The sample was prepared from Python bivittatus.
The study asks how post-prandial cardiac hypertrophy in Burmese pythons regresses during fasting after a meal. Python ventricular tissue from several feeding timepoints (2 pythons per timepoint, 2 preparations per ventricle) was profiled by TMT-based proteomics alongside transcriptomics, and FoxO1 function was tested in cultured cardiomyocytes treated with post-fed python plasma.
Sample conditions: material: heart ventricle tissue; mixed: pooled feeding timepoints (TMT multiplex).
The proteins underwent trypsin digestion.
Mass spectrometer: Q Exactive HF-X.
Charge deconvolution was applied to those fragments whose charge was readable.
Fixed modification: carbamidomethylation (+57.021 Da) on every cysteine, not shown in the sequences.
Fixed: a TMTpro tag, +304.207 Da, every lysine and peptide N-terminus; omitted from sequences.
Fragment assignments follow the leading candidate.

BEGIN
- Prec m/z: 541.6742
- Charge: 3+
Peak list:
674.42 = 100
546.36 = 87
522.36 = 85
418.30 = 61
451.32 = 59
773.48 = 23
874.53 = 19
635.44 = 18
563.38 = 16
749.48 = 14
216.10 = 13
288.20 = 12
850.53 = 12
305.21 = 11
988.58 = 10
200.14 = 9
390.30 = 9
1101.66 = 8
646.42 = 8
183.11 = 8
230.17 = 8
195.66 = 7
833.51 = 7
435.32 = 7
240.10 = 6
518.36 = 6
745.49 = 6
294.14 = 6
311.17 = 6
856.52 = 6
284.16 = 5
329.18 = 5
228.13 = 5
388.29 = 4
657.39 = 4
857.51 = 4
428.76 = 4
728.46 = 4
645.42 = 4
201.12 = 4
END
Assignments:
- b3, 674.42
- b2, 546.36
- y2, 522.36
- b1, 418.30
- y1, 451.32
- b4, 773.48
- b5, 874.53
- y3, 635.44
- y4, 749.48
- internal-TN, 216.10
- y5, 850.53
- whole tag, 305.21
- b6, 988.58
- internal-QV-CO, 200.14
- a1, 390.30
- b7, 1101.66
- a3, 646.42
- internal-VT-H2O, 183.11
- y5-NH3, 833.51
- a2, 518.36
- a4, 745.49
- internal-QVT-H2O, 311.17
- b5-H2O, 856.52
- internal-QVT, 329.18
- internal-QV, 228.13
- b3-NH3, 657.39
- b5-NH3, 857.51
- internal-VT, 201.12
Proposed peptide: IQQVTNLAK (firm, 99%)
Mods: only the fixed ones; Chemical formula: C60[13C]14H129N15[15N]4O20; Monoisotopic mass: 1622.0012 Da; Explained intensity: 88%; Cleavages seen: 8 of 8; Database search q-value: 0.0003; Measured neutral mass: 1622.001 Da